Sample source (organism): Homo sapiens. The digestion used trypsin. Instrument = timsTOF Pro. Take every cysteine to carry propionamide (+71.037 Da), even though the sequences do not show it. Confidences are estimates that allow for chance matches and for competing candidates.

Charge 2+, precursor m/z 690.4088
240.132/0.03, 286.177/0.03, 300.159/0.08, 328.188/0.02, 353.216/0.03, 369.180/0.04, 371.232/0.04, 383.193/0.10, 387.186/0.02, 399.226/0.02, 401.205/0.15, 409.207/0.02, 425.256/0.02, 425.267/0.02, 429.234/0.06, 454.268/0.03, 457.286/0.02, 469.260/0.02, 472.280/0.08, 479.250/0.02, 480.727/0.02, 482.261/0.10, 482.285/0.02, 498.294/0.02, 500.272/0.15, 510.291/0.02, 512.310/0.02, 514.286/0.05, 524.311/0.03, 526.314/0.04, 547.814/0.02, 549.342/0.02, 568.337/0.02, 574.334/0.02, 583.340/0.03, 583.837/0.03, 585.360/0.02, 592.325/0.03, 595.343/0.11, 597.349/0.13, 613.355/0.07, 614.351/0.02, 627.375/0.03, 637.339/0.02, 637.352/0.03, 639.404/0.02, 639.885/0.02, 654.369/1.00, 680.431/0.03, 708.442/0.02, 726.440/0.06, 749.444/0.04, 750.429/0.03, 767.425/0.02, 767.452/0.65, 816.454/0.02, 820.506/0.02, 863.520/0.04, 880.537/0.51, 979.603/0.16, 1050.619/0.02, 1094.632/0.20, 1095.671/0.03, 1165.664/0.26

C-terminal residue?
Arginine (R).

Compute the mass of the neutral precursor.
Neutral mass: 1378.803 Da; formula: (m/z − 1.00728) × 2.

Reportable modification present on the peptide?
None to report.

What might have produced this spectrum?
TLADVLLGATLHR, probability 99%

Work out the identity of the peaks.
286.177 b3+
328.188 internal DVL
383.193 b4-H2O+
399.226 internal LADV
401.205 b4+
425.267 y3+
472.280 a5+
482.261 b5-H2O+
500.272 b5+
526.314 y4+
547.814 y10++
574.334 y11-H2O++
583.340 y11++
583.837 y11++ isotope
585.360 a6+
595.343 b6-H2O+
597.349 y5+
613.355 b6+
637.339 y6-NH3+
639.885 y12++
654.369 y6+
726.440 b7+
749.444 y7-H2O+
750.429 y7-NH3+
767.452 y7+
863.520 y8-NH3+
880.537 y8+
979.603 y9+
1050.619 b11-H2O+
1094.632 y10+
1165.664 y11+

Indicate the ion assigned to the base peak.
The ion at m/z 654.369 is y6+, corresponding to the last 6 residues (GATLHR), charge 1+.

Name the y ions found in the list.
y3, y4, y5, y6, y7, y8, y9, y10, y11 and y12.

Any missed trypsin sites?
Zero.

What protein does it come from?
Ganglioside-induced differentiation-associated protein 1-like 1 (GDAP1L1, Q96MZ0), residues 267 to 279.